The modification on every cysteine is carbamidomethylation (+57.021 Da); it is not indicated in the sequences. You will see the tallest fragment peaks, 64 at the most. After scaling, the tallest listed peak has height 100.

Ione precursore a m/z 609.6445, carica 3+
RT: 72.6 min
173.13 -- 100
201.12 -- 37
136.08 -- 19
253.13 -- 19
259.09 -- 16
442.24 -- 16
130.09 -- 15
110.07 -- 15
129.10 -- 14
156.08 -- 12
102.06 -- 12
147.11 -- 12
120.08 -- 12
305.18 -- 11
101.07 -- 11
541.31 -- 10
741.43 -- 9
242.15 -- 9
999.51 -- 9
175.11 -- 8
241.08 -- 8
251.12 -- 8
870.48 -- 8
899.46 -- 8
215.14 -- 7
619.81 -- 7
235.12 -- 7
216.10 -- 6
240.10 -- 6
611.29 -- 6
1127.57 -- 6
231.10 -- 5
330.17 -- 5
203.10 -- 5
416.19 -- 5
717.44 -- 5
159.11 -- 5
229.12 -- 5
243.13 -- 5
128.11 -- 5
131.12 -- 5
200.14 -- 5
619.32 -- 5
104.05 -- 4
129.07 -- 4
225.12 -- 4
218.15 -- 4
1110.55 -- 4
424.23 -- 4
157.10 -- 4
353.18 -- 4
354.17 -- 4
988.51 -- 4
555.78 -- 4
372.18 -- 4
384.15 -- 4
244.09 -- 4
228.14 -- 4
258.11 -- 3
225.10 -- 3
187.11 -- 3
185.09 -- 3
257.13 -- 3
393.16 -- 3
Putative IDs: {"SLEELQQEESIVHSAK": "confident, 99%"}
Mods: none; Error: +3.2 ppm; Explained intensity: 69%; Cleavages seen: 11 of 15; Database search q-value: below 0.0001; Protein: Phosphatidylinositol 4-phosphate-binding protein (GGA2, A0A1D8PCX6); Location: 175-190; Measured neutral mass: 1825.912 Da; Residues whose order the peaks leave open: S1-L2, E4-Q6, S10-I11
Annotation: 101.07: immonium Q, 102.06: immonium E, 110.07: immonium H, 129.10: y1-H2O, 130.09: y1-NH3, 147.11: y1, 173.13: a2, 200.14: y2-H2O, 201.12: b2, 215.14: internal-LE-CO, 218.15: y2, 225.10: internal-HS, 225.12: internal-LE-H2O, 231.10: internal-EE-CO, 240.10: internal-QE-H2O, 241.08: internal-EE-H2O, 242.15: internal-LQ, 243.13: internal-LE, 257.13: internal-QQ, 258.11: internal-QE, 259.09: internal-EE, 305.18: y3, 330.17: b3, 354.17: internal-LEE-H2O, 372.18: internal-LEE, 424.23: y4-H2O, 442.24: y4, 541.31: y5, 555.78: y10-NH3 2+, 619.32: y11-H2O 2+, 619.81: y11-NH3 2+, 741.43: y7, 870.48: y8, 999.51: y9, 1110.55: y10-NH3, 1127.57: y10

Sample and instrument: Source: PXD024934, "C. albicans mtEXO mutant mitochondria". Sample source (organism): Candida albicans. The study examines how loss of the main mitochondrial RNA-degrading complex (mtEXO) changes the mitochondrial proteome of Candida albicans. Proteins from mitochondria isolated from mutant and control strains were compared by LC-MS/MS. Conditions of this sample: material: isolated mitochondria; extract: FASP trypsin digest. The peptides result from digestion with trypsin. Mass spectrometer LTQ Orbitrap Elite, fragmentation HCD.